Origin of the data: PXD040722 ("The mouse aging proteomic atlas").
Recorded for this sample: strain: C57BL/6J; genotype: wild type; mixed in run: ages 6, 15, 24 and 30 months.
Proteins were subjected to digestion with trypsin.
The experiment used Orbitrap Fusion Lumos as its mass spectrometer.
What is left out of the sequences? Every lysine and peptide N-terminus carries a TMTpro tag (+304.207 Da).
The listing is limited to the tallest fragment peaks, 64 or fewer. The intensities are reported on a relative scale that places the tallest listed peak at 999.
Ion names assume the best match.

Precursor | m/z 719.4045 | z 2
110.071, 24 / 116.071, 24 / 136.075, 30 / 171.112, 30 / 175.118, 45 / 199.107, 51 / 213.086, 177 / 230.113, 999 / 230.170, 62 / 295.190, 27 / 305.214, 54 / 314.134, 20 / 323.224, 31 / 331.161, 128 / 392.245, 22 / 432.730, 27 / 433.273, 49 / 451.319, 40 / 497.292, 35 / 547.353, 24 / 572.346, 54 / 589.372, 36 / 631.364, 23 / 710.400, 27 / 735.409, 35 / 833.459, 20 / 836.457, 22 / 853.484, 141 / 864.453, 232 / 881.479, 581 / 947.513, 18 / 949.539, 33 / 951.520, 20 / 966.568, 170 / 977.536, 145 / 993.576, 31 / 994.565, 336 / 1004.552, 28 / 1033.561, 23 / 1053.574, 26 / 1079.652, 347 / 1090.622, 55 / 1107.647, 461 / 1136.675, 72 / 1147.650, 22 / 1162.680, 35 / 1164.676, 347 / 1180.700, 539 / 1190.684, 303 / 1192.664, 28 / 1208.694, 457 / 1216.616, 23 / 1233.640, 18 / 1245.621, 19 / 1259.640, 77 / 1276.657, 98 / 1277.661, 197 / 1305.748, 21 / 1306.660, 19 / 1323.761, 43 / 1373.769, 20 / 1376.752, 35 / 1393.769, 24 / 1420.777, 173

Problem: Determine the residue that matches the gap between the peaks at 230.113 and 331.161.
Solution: A gap of 101.048 fits threonine (T), residue mass 101.048.

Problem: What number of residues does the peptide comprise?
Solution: A total of 9 residues.

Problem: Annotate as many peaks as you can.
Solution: y2 230.113, b4 881.479, a7 1180.700, b6 1107.647, b7 1208.694, a6 1079.652, b5 994.565, b7-H2O 1190.684, b4-NH3 864.453, y2-NH3 213.086, a5 966.568, b5-NH3 977.536, a4 853.484, y3 331.161, b6-NH3 1090.622, tag ion 305.214, b2-NH3 572.346, internal TP 199.107, b1 433.273, b2 589.372, b3-NH3 735.409, immonium Y 136.075, internal TP-CO 171.112, b4-NH3++ 432.730, p-H2O++ 710.400, b8 1305.748, y3-NH3 314.134

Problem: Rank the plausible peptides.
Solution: QRYEILTPN
Estimated probability: 0.99

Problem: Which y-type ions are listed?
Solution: y2 and y3.